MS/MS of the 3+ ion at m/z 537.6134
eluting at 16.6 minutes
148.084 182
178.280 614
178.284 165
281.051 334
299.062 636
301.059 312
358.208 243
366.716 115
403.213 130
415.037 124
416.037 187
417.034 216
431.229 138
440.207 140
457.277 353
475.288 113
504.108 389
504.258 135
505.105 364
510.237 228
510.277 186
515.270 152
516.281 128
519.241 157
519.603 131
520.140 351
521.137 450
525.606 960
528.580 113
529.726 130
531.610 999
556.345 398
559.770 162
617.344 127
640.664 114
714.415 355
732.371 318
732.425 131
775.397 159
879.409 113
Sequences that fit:
1. RVM(+15.99)TLDM(+15.99)GTVVAGTK (firm, 99%)
Mods: oxidation on M3 and oxidation on M7
Chemical formula: C66H119N19O23S2
Error: +1.0 ppm
Backbone bonds with an ion: 7 of 14
Source protein: Negative regulator of genetic competence ClpC/MecB (clpC, P37571)
Measured neutral mass: 1609.818 Da
Order not fixed by the main ion series: R1-M3, G8-T9, V11-K15
Explained peaks:
mz,ion
358.208,y4-H2O
366.716,y8²⁺
403.213,b3
431.229,y9-H2O²⁺
440.207,b7²⁺
457.277,y5-H2O
475.288,y5
504.258,b4
510.237,b9-H2O²⁺
516.281,precursor-CH4SO³⁺
519.241,b9²⁺
531.610,precursor-H2O³⁺
556.345,y6-H2O
559.770,b10-H2O²⁺
617.344,b5
714.415,y8-H2O
732.371,b6
732.425,y8
879.409,b7

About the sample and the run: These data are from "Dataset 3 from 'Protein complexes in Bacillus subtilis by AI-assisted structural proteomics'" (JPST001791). Source organism: Bacillus subtilis subsp. subtilis str. 168. The sample: strain: 168; material: cells, soluble proteome; treatment: in-cell crosslinking with DSSO; extract: crosslinked peptides enriched by cation exchange and size exclusion chromatography. Digestion enzyme: trypsin. The mass spectrometer was Orbitrap Fusion Lumos.